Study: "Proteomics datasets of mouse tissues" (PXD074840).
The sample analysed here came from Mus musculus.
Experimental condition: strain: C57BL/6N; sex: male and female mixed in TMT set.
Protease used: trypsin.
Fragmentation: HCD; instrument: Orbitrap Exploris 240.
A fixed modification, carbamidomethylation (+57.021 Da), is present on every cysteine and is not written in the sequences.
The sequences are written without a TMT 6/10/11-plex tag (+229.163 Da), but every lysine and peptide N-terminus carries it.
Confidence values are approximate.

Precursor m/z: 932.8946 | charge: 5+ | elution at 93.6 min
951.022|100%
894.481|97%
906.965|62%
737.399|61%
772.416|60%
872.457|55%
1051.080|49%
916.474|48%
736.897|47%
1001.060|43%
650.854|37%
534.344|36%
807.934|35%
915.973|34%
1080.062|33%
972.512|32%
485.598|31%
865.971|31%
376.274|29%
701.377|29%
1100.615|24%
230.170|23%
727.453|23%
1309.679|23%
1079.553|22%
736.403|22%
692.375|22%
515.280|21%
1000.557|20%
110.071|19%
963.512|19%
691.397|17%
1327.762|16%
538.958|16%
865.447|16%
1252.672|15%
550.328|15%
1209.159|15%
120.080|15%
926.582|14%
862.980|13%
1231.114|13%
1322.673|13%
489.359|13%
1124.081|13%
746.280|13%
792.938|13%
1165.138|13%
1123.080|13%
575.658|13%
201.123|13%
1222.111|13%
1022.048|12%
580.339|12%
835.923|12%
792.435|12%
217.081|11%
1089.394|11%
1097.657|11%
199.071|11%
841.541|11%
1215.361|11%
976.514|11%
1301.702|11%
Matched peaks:
y1 376.27
y3 534.34
y5 736.40
y6 865.45
y10(2+) 792.44
y11(2+) 865.97
y12(2+) 894.48
y13(2+) 951.02
y14(2+) 1000.56
y15(2+) 1051.08
y16(2+) 1100.62
y17(2+) 1165.14
y20(2+) 1309.68
b11(2+) 650.85
b12(2+) 701.38
b13(2+) 736.90
b14(2+) 772.42
b15(2+) 807.93
b16(2+) 872.46
b17(2+) 915.97
b18(2+) 972.51
b19(2+) 1022.05
b21(2+) 1123.08
b23(2+) 1231.11
b12-18(2+) 692.38
b17-18(2+) 906.97
b18-18(2+) 963.51
b23-18(2+) 1222.11
internal DT-18 199.07
internal LS 201.12
internal DT 217.08
imm(F) 120.08
cleaved tag 230.17
b13(2+) isotope 737.40
y10(2+) isotope 792.94
b17(2+) isotope 916.47
y14(2+) isotope 1001.06
Match: RTGPAATTLSDTAAAESLVDSSEVTVIGFFKDVESDSAK
Probability correct: 99%
Modifications: only the fixed ones | Elemental formula: C194[13C]12H334N47[15N]3O71 | Monoisotopic mass: 4659.4376 Da | Precursor mass error: -0.2 ppm | Explained intensity: 74% | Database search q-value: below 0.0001 | Taxon: Mus musculus | Neutral mass: 4659.437 Da | Order not fixed by the main ion series: R1-D11, D20-S21, F30-V33, S35-D36, S37-A38